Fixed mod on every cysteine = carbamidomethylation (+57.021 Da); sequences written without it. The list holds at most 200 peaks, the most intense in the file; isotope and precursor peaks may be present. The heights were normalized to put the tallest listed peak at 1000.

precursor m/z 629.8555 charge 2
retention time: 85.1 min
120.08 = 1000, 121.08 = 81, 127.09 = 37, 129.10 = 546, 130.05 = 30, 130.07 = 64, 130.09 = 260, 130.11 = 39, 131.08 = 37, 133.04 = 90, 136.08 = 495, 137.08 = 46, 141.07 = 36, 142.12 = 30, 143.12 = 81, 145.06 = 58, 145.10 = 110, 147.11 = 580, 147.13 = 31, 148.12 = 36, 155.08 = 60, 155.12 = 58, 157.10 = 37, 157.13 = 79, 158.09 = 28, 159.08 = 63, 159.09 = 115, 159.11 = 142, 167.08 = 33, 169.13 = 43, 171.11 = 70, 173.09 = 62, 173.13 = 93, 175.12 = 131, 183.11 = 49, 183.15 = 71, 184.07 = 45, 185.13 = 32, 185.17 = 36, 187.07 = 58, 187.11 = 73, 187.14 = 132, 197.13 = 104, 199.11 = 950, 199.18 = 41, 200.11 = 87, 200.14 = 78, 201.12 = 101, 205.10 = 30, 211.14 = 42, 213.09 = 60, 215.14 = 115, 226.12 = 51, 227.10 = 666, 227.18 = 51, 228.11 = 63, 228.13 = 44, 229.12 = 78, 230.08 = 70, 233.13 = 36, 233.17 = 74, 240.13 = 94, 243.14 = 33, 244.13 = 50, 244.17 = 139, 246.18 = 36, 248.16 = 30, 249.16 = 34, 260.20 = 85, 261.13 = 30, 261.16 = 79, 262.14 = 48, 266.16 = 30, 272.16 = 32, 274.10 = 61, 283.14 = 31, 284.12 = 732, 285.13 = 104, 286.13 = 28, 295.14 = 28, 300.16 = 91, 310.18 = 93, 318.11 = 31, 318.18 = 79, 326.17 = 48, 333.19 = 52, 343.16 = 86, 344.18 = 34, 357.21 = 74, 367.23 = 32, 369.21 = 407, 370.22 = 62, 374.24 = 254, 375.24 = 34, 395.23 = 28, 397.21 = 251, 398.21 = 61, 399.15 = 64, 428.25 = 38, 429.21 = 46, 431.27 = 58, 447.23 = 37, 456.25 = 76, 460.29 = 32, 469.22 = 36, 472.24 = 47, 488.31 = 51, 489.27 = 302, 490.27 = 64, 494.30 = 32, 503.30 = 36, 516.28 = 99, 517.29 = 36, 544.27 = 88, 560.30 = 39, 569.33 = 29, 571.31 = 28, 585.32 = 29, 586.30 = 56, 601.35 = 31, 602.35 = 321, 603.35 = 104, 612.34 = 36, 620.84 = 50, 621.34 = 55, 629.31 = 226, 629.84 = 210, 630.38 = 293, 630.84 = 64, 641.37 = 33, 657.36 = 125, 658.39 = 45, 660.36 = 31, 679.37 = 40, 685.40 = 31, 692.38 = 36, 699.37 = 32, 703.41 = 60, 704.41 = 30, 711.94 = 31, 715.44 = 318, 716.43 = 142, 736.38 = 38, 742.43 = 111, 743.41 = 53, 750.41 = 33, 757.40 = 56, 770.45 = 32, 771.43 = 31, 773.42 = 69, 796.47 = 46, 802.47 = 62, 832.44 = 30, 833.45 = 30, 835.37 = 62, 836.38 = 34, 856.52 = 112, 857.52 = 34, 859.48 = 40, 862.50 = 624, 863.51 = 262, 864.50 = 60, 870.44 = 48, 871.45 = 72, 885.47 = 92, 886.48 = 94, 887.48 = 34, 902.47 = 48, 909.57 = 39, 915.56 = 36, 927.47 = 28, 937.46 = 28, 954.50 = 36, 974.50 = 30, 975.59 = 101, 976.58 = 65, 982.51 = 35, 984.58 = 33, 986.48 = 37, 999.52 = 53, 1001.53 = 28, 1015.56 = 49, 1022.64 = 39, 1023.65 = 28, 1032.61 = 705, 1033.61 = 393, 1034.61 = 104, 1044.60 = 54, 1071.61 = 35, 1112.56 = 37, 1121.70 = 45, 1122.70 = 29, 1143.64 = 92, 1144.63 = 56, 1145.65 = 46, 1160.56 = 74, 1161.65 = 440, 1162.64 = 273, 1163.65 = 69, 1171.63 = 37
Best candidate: PEGLFLLDNIK
Match probability: 99%
Mods: none
Monoisotopic mass: 1257.6969 Da
Cleavages seen: 10 of 10
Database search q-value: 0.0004
Source protein: Plasma retinol-binding protein II (RETB1, E6ZHA0)
Taxon: Dicentrarchus labrax
Specificity: one end was not made by the enzyme
Order taken from the database: none
Identified fragments: 120.08 immonium F; 121.08 immonium F M+1; 129.10 y1-H2O; 130.09 y1-NH3; 143.12 int(GL-CO); 147.11 y1; 148.12 y1 M+1; 159.08 int(EG-CO); 171.11 int(GL); 187.07 int(EG); 199.11 a2; 199.18 int(LL-CO); 200.11 a2 M+1; 201.12 int(LD-CO); 227.10 b2; 227.18 int(LL); 228.11 b2 M+1; 228.13 int(NI); 229.12 int(LD); 230.08 int(DN); 233.17 int(LF-CO); 260.20 y2; 261.16 int(LF); 284.12 b3; 285.13 b3 M+1; 286.13 b3 M+2; 300.16 int(EGL); 318.18 int(GLF); 343.16 int(LDN); 369.21 a4; 370.22 a4 M+1; 374.24 y3; 397.21 b4; 398.21 b4 M+1; 431.27 int(GLFL); 456.25 int(LLDN); 472.24 y4-NH3; 489.27 y4; 490.27 y4 M+1; 585.32 y5-NH3; 602.35 y5; 603.35 y5 M+1; 621.34 parent-NH3++; 657.36 b6; 715.44 y6; 770.45 b7; 862.50 y7; 863.51 y7 M+1; 864.50 y7 M+2; 885.47 b8; 886.48 b8 M+1; 887.48 b8 M+2; 975.59 y8; 999.52 b9; 1032.61 y9; 1033.61 y9 M+1; 1034.61 y9 M+2; 1143.64 y10-H2O; 1161.65 y10; 1162.64 y10 M+1; 1163.65 y10 M+2

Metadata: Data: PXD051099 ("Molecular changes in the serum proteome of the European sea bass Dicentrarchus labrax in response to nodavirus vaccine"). The sample was sourced from Dicentrarchus labrax. Sample details: material: blood serum. Proteins were proteolysed with trypsin. The measurements were made on Orbitrap Exploris 480.